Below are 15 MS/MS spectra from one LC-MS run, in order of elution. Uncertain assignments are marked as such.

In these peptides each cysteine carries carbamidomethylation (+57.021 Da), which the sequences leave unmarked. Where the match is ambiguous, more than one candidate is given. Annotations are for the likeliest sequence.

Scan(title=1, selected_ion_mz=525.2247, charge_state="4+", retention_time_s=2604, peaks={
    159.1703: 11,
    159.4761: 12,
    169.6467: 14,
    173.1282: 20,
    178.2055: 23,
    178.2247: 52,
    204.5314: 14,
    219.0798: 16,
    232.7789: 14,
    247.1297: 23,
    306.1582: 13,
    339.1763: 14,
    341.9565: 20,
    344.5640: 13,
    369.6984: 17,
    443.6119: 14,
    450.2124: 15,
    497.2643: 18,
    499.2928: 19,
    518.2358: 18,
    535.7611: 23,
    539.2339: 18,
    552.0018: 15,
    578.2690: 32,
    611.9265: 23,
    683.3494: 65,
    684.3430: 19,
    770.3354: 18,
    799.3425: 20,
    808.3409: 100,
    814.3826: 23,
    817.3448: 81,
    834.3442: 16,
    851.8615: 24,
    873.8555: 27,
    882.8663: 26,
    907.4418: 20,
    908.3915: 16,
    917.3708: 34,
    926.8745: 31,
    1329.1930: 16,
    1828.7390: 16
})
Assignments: b13-H2O²⁺ 808.3409, b13²⁺ 817.3448, b15-H2O²⁺ 917.3708, b14-H2O²⁺ 873.8555, b14²⁺ 882.8663, y2 247.1297
Putative peptide: EGDTKDKK(+114.04)DEEEDMSLD (0.20); alternatively EGDTKDK(+114.04)KDEEEDMSLD (0.20); alternatively EGDTK(+114.04)DKKDEEEDMSLD (0.20)

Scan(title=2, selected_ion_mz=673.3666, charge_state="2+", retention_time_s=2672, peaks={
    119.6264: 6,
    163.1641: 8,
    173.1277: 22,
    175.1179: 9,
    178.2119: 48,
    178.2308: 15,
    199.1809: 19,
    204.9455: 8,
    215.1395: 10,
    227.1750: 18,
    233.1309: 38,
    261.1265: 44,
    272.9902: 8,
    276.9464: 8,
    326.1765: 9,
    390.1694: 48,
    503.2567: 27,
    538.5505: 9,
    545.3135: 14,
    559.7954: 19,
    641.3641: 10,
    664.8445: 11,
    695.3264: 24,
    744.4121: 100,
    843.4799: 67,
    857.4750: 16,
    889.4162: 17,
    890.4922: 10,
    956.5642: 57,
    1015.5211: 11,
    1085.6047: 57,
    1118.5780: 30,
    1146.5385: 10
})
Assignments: y5 744.4121, y6 843.4799, y7 956.5642, y8 1085.6047, b3 390.1694, b2 261.1265, a2 233.1309, b4 503.2567, y3 545.3135, prec-CH4SO²⁺ 641.3641, y1 175.1179
Putative peptide: M(+15.99)LELVAQK(+114.04)QR (0.99)

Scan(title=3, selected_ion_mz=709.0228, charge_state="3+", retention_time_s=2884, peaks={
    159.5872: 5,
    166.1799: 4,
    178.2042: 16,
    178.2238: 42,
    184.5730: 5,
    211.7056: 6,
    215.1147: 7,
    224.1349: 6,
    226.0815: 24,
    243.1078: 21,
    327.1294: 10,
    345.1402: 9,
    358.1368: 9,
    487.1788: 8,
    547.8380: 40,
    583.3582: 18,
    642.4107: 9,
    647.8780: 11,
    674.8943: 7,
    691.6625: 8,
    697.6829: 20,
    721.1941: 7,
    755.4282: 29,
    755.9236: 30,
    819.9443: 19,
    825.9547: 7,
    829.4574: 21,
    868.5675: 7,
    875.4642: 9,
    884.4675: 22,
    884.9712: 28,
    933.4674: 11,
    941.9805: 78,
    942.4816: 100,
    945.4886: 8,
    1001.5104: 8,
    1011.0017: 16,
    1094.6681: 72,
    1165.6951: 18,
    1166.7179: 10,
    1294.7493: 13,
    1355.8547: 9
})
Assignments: y15²⁺ iso1 942.4816, y15²⁺ 941.9805, y8 1094.6681, y8²⁺ 547.8380, y12²⁺ iso1 755.9236, y12²⁺ 755.4282, y14²⁺ iso1 884.9712, b2-NH3 226.0815, y14²⁺ 884.4675, b2 243.1078, y13²⁺ 819.9443, y9²⁺ 583.3582, y9 1165.6951, y10 1294.7493, y10²⁺ 647.8780, y15-NH3²⁺ 933.4674, internal ESQ-H2O 327.1294, b3 358.1368, y4 642.4107, internal ESQ 345.1402, y14-H2O²⁺ 875.4642, b4 487.1788, y6 868.5675, a2 215.1147
Putative peptide: NQDEESQEAPELLK(+114.04)RPK (0.85); alternatively NQDEESQEAPELLKRPK(+114.04) (0.10)

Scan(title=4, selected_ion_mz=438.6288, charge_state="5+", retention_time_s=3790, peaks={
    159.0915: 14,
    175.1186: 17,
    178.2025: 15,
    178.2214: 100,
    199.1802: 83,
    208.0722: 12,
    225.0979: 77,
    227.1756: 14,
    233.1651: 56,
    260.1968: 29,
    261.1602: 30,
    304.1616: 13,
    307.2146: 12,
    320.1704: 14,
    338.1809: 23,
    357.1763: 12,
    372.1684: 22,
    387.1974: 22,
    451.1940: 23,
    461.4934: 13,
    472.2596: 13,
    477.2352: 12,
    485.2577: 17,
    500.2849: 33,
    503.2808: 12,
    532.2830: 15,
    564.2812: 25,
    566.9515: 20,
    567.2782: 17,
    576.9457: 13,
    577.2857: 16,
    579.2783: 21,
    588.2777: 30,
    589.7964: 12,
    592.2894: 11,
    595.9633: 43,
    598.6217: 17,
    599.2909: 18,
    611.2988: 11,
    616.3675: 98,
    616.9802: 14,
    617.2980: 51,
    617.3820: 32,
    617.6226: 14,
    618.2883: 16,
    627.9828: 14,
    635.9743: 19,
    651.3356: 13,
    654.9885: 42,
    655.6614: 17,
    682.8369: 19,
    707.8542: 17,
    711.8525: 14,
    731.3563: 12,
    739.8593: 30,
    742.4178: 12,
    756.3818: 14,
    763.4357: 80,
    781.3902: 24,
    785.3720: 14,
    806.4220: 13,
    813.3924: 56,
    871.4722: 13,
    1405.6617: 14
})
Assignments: a2 199.1802, y11²⁺ 813.3924, y13³⁺ 617.2980, y14³⁺ 654.9885, y4-CH4SO 500.2849, y10²⁺ 739.8593, y12³⁺ 588.2777, y4 564.2812, y11-CH4SO²⁺ 781.3902, y3 451.1940, internal LSH 338.1809, y3-CH4SO 387.1974, internal SHF 372.1684, y9²⁺ 682.8369, y10-CH4SO²⁺ 707.8542, y1 175.1186, y7²⁺ 532.2830, imm W 159.0915, b2 227.1756, internal LSH-H2O 320.1704, y2 304.1616, y5 806.4220, y5-CH4SO 742.4178, y8²⁺ 589.7964
Putative peptide: ILLSHFNWDKEK(+114.04)LM(+15.99)ER (0.95)

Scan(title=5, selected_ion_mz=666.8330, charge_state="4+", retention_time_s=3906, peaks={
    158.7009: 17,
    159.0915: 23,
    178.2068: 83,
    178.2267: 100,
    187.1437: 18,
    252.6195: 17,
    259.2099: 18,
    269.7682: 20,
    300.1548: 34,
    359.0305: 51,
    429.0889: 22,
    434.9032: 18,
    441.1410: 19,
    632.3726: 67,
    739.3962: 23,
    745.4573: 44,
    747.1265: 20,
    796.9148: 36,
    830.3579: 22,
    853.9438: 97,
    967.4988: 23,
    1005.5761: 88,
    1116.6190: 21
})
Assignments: y14²⁺ 853.9438, y8 1005.5761, y5 632.3726, y6 745.4573, y13²⁺ 796.9148, b3 300.1548, y16²⁺ 967.4988, imm W 159.0915, y12²⁺ 739.3962, y9-NH3 1116.6190
Putative peptide: LGEMWNNLNDSEKQPYITK(+114.04)AAK (0.85)

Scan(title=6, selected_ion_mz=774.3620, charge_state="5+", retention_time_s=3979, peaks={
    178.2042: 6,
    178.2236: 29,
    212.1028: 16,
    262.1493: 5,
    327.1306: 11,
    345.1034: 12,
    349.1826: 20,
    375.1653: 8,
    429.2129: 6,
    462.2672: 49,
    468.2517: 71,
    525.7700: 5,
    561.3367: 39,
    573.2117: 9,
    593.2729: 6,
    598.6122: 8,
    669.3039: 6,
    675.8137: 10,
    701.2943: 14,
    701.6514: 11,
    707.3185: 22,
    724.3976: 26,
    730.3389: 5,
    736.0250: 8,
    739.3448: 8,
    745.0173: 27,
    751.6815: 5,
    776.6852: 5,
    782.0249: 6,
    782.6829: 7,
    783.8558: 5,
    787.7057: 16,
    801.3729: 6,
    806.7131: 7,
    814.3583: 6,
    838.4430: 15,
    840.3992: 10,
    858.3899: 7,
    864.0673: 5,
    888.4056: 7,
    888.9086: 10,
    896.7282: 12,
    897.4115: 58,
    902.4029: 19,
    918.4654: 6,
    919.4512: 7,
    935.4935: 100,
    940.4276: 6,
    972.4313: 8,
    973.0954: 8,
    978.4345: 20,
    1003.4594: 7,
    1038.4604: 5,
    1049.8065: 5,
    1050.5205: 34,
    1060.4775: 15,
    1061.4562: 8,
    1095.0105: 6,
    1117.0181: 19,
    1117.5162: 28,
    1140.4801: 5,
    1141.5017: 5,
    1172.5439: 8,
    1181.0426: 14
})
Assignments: y8 935.4935, y8²⁺ 468.2517, b15²⁺ 897.4115, y4 462.2672, y5 561.3367, y9 1050.5205, b19²⁺ iso1 1117.5162, b19³⁺ 745.0173, y6 724.3976, b18³⁺ 707.3185, y3 349.1826, b26³⁺ 978.4345, b19²⁺ 1117.0181, b24³⁺ 902.4029, internal NP 212.1028, b20³⁺ 787.7057, y7 838.4430, b18²⁺ 1060.4775, b20²⁺ 1181.0426, internal GGDD 345.1034, internal NPD 327.1306, b14²⁺ 840.3992, b15-NH3²⁺ 888.9086, b11²⁺ 675.8137, b20-NH3²⁺ 1172.5439, b15³⁺ 598.6122, internal PNY 375.1653, b21³⁺ 806.7131, b15-H2O²⁺ 888.4056, b17²⁺ 1003.4594, b17³⁺ 669.3039, y20²⁺ 1095.0105, y8-NH3 918.4654, b23³⁺ 864.0673, b13²⁺ 783.8558, y9²⁺ 525.7700, y2 262.1493
Putative peptide: HGGYKPSDEHK(+114.04)TDLNPDNLQGGDDLDPNYVLSSR (0.90); alternatively HGGYK(+114.04)PSDEHKTDLNPDNLQGGDDLDPNYVLSSR (0.10)

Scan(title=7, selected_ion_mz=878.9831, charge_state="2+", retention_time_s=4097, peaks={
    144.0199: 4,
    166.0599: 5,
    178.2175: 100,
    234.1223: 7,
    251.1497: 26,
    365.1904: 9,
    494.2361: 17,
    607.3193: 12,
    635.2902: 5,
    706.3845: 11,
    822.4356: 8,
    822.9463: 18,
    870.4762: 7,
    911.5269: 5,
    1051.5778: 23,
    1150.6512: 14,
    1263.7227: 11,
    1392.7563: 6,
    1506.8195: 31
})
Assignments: y12 1506.8195, b2 251.1497, y8 1051.5778, b4 494.2361, y9 1150.6512, b5 607.3193, b6 706.3845, y10 1263.7227, b3 365.1904, y13²⁺ 822.4356, prec-NH3²⁺ 870.4762, y11 1392.7563
Putative peptide: LHNEIVYAVEK(+114.04)LSK (0.90)

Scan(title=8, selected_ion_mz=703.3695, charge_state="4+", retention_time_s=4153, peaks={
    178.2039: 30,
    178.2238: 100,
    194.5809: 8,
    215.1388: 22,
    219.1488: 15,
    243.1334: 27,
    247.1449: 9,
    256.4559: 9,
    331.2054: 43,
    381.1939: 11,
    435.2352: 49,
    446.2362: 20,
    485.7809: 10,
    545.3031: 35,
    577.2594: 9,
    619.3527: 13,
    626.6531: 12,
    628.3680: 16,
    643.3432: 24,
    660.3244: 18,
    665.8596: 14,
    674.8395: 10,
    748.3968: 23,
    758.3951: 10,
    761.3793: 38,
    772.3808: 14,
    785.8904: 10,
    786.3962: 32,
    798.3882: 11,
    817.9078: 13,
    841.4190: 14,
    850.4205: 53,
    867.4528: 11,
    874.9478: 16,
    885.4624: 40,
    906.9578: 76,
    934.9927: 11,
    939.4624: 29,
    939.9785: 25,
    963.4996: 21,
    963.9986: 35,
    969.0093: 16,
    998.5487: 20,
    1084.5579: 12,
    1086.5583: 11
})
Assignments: y7 885.4624, b17²⁺ iso1 963.9986, b2 243.1334, y5 643.3432, a2 215.1388, b17²⁺ 963.4996, y15-NH3²⁺ 841.4190, y6 772.3808, b19²⁺ 1084.5579, y7-H2O 867.4528
Putative peptide: LEELEWKLAEVGAIQTDLEENPRK (0.60)

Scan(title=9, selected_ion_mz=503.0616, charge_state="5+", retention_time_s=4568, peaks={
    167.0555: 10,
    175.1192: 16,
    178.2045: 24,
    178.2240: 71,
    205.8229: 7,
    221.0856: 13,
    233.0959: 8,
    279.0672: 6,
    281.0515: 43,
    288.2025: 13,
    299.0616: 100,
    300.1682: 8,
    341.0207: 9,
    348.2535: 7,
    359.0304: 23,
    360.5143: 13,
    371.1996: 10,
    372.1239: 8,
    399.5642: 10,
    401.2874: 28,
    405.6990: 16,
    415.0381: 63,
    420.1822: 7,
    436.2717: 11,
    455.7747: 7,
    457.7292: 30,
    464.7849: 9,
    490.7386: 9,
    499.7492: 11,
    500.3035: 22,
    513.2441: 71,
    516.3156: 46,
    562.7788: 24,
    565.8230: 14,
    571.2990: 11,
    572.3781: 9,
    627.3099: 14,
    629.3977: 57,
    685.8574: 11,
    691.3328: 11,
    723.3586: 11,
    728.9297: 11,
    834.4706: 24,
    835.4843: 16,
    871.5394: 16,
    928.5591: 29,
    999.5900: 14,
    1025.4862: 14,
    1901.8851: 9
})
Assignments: b9²⁺ 513.2441, y5 629.3977, y4 516.3156, y7 928.5591, y3 401.2874, b10²⁺ 562.7788, y8²⁺ 500.3035, b7²⁺ 405.6990, y1 175.1192, y6 871.5394, b9 1025.4862, y9²⁺ 565.8230, y8 999.5900, y2 288.2025, y6²⁺ 436.2717, b6 723.3586, b12²⁺ 691.3328, y11-NH3²⁺ 685.8574, y7²⁺ 464.7849, internal GK(+114.04) 300.1682, y7-H2O²⁺ 455.7747
Putative peptide: ATHYHLSSQVQEMAGK(+114.04)IDLLR (0.99)

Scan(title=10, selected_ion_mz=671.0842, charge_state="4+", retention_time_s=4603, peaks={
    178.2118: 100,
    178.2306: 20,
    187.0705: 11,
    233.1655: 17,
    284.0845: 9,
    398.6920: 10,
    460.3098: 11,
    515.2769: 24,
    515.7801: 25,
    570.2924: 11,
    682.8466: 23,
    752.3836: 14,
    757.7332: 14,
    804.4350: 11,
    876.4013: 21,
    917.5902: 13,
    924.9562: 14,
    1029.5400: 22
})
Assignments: y9²⁺ iso1 515.7801, y9²⁺ 515.2769, y12²⁺ 682.8466, y9 1029.5400, y15²⁺ 924.9562, b2 187.0705
Putative peptide: DALQEIYNQK(+114.04)GMFPGEQFKPAR (0.60)

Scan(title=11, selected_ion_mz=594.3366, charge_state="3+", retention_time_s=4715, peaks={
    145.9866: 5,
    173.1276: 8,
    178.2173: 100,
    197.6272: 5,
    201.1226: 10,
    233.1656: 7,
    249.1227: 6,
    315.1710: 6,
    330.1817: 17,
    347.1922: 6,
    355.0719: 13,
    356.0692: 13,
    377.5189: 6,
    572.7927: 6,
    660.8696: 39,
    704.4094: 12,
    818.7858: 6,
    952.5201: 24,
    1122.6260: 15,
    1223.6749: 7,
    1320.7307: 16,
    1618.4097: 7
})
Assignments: y11²⁺ 660.8696, y7 952.5201, b3-H2O 330.1817, y11 1320.7307, y9 1122.6260, y5 704.4094, b2 201.1226, a2 173.1276, y10 1223.6749, internal TF 249.1227
Putative peptide: VTFLPTGITFK(+114.04)SVTR (0.90)

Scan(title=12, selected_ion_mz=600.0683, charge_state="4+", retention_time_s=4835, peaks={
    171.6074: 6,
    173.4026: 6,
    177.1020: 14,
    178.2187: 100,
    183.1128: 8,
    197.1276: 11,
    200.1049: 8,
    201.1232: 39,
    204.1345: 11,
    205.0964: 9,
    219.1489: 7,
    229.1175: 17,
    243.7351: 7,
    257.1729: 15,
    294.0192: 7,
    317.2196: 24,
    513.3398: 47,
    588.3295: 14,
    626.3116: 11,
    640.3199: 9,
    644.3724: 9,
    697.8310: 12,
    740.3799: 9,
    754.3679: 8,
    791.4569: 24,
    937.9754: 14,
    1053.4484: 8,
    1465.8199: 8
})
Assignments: y5 513.3398, a2 201.1232, y7 791.4569, y3 317.2196, b2 229.1175, y5²⁺ 257.1729, b11²⁺ 697.8310, y2 204.1345, internal PV 197.1276, y6 644.3724, b12²⁺ 754.3679
Putative peptide: DLIETK(+114.04)AEEHNIVFMPVIGK (0.90)

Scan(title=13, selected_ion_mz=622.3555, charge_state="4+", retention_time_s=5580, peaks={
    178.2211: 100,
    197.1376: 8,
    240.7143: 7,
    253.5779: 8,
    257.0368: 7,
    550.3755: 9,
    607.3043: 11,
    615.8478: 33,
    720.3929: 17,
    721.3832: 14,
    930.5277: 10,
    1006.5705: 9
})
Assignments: y10²⁺ 615.8478, b6 720.3929, b5 607.3043, b8 930.5277
Putative peptide: KDYSLLPLLAAAPQVGEK(+114.04)IAFK (0.55); alternatively KDYSLLPLLAAAPQVGEKIAFK(+114.04) (0.05)

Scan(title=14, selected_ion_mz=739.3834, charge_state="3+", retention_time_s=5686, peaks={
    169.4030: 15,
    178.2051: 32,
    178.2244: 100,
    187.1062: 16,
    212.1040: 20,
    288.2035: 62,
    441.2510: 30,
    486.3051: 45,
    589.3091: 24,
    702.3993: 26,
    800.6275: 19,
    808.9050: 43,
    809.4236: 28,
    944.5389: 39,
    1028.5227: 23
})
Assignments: y2 288.2035, y14²⁺ 808.9050, y6 944.5389, y5 702.3993, y4 589.3091
Putative peptide: EPFLLSGGDDGALK(+114.04)IWDLR (0.90)

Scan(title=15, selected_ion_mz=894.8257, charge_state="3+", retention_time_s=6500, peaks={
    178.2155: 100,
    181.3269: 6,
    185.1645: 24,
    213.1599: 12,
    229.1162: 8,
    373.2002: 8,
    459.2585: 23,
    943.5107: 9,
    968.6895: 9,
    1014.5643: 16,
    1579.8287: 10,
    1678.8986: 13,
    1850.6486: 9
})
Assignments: a2 185.1645, y4 459.2585, y8 1014.5643, y14 1678.8986, b2 213.1599, y7 943.5107
Putative peptide: VLSTYDIVITTYSLVAK(+114.04)EIPTNK (0.60)

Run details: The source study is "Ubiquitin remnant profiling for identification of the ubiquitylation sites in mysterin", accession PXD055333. The origin of the sample is Homo sapiens. Experimental condition: strain: HEK293T; material: cells; genotype: mysterin wild type overexpression; extract: K-ε-GG ubiquitin remnant peptide enrichment. The enzyme used for digestion was trypsin. Mass spectrometer Orbitrap Fusion Lumos, fragmentation HCD.